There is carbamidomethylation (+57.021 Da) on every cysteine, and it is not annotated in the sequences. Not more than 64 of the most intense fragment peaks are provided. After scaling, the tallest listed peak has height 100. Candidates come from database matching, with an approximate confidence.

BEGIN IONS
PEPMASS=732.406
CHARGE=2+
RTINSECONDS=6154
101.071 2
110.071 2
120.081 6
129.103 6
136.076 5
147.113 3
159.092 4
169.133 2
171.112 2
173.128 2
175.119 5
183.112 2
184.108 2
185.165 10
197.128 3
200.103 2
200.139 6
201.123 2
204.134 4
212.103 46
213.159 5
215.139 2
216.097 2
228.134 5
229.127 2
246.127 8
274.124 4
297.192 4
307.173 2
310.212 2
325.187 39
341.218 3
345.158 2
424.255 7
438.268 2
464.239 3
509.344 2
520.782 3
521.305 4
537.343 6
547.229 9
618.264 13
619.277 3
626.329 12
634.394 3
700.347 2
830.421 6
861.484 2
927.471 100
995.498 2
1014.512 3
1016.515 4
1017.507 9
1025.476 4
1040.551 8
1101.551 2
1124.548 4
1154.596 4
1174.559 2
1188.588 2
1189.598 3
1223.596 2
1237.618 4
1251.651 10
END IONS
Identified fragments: 175.12 -> y1 +R | 547.23 -> y4 +PCD | 618.26 -> y5 +A | 830.42 -> y7 +VI | 927.47 -> y8 +P | 464.24 -> y8^2+ | 1040.55 -> y9 +L | 520.78 -> y9^2+ | 1154.60 -> y10 +N | 1251.65 -> y11 +P | 626.33 -> y11^2+ | 213.16 -> b2 +VL | 310.21 -> b3 +P | 424.26 -> b4 +N | 537.34 -> b5 +L | 634.39 -> b6 +P | 185.17 -> a2 | 509.34 -> a5 | 169.13 -> internal PV-28 | 184.11 -> internal PN-28 | 197.13 -> internal PV | 200.14 -> internal NL-28 | 212.10 -> internal PN | 228.13 -> internal NL | 325.19 -> internal LPN | 438.27 -> internal LPNL | 521.31 -> internal PNLPV
Shortlist:
- VLPNLPVIAPCDR, probability 99%
PTMs: only the fixed ones
Chemical formula: C65H110N18O18S
Share of listed intensity explained: 73%
Cleavages seen: 8 of 12
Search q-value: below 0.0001

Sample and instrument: FASP (pure cultures, matrix 1) or S-Trap (matrices 2, 3) lysis and tryptic digestion, C18 desalting; peptides mixed at defined ratios; 1 µg on 75 cm C18 nanoLC, 140 min gradient, Orbitrap Exploris 480 DDA top15. Peptides were generated by digestion with trypsin. MS/MS on Orbitrap Exploris 480, fragmentation by HCD.